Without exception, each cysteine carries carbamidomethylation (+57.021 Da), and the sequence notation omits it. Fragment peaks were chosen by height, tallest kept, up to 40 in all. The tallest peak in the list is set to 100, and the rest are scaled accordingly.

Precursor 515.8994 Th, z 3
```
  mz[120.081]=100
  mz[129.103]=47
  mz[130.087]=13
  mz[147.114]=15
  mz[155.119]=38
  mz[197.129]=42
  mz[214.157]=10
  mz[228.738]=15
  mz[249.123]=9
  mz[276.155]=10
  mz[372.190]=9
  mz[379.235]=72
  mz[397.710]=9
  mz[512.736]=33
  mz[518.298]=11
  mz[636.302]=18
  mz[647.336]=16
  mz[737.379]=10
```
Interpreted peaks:
- 147.114: y1
- 276.155: y2
- 518.298: y4
- 647.336: y5
- 397.710: y6²⁺
- 512.736: y8²⁺
- 129.103: y1-H2O
- 130.087: y1-NH3
- 214.157: a2
- 372.190: internal-ENK
- 120.081: immonium F
Hits: {"QLS(+79.97)IDDFENKEK": "99%"}
Mods: phosphorylation on S3; Formula: C63H101N16O27P; Cleavages seen: 6 of 11; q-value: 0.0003; Protein: Flocculation protein FLO11 (tsct-2, A0A7R9SUI8); Location: 154-165; Taxon: Caenorhabditis elegans; Measured neutral mass: 1544.676 Da; Stretches of unproven order: Q1-I4, N9-K10

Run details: Species sampled: Caenorhabditis elegans. The enzyme used for digestion was trypsin. Measured on Q Exactive HF (HCD).